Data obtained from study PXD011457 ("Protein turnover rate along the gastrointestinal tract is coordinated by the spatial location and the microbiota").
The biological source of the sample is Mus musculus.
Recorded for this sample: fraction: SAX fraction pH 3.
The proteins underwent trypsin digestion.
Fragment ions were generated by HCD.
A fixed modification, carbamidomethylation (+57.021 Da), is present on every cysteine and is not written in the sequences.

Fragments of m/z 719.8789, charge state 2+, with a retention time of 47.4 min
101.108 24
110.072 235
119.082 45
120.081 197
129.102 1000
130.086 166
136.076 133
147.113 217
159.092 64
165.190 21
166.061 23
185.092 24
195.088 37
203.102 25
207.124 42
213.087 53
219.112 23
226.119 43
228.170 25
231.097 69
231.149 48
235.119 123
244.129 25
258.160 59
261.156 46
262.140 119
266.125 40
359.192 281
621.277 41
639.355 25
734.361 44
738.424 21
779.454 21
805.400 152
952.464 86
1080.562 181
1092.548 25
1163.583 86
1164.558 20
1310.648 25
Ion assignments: 147.113 = y1 +K; 262.140 = y2 +D; 359.192 = y3 +P; 1092.548 = y8; 1163.583 = y9 +A; 1310.648 = y10 +F; 779.454 = b6; 1080.562 = b8 +WD; 129.102 = y1-H2O; 130.086 = y1-NH3; 244.129 = y2-H2O; 258.160 = b2-H2O; 101.108 = a1; 185.092 = internal DP-CO; 213.087 = internal DP; 219.112 = internal FA; 621.277 = internal YRWD; 120.081 = immonium F; 136.076 = immonium Y; 159.092 = immonium W
Peptide: KFAIYRWDPDK [0.99]
Mods: none
Calculated monoisotopic mass: 1437.7405 Da
Mass error: +1.9 ppm
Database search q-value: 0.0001
Protein match: Succinate dehydrogenase [ubiquinone] iron-sulfur subunit, mitochondrial (Sdhb, Q9CQA3)
Location: 43-53
Neutral mass: 1437.743 Da
Residues whose order the peaks leave open: I4-R6, W7-D8